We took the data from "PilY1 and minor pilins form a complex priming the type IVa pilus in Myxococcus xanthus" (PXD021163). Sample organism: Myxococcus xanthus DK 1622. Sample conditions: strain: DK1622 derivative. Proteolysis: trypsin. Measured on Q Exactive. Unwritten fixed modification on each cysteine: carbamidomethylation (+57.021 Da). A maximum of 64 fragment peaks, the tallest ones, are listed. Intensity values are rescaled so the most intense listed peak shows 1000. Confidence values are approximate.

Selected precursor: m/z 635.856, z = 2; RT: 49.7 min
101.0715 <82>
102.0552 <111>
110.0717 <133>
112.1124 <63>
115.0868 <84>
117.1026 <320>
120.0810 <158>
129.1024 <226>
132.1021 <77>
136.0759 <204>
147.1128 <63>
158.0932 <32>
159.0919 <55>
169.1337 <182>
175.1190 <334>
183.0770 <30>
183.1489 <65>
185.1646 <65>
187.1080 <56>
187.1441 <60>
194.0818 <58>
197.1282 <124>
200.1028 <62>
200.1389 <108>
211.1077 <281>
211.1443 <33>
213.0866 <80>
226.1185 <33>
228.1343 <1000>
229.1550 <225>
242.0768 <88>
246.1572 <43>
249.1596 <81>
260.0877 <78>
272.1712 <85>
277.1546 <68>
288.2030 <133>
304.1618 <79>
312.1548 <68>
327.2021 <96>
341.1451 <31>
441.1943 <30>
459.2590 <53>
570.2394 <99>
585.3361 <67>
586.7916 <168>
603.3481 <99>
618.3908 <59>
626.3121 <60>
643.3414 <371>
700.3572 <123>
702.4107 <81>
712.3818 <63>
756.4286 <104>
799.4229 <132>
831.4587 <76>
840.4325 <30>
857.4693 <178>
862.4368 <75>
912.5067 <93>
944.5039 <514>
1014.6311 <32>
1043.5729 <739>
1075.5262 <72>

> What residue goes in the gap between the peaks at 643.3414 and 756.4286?
The spacing of 113.0872 matches leucine or isoleucine (L/I), whose residue mass is 113.0841.

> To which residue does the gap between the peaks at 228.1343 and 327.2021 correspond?
The interval measures 99.0678 and matches valine (V), residue mass 99.0684.

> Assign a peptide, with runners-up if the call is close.
VQVSTLPLEER
Est. probability: 99%

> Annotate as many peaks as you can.
- 101.0715: Imm-Q
- 102.0552: Imm-E
- 158.0932: y1-NH3
- 175.1190: y1
- 183.1489: int(LP-CO)
- 187.1080: int(VS)
- 200.1389: a2
- 211.1077: b2-NH3
- 211.1443: int(LP)
- 228.1343: b2
- 304.1618: y2
- 327.2021: b3
- 626.3121: y5-NH3
- 643.3414: y5
- 756.4286: y6
- 857.4693: y7
- 944.5039: y8
- 1043.5729: y9

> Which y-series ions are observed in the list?
y1, y2, y5, y6, y7, y8 and y9.

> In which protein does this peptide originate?
Methionine synthase (metH, Q1DAW7), residues 616 to 626.

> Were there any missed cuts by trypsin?
Missed sites: 0.

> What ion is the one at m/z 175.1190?
m/z 175.1190 represents y1, namely the last residue (R), charge 1+.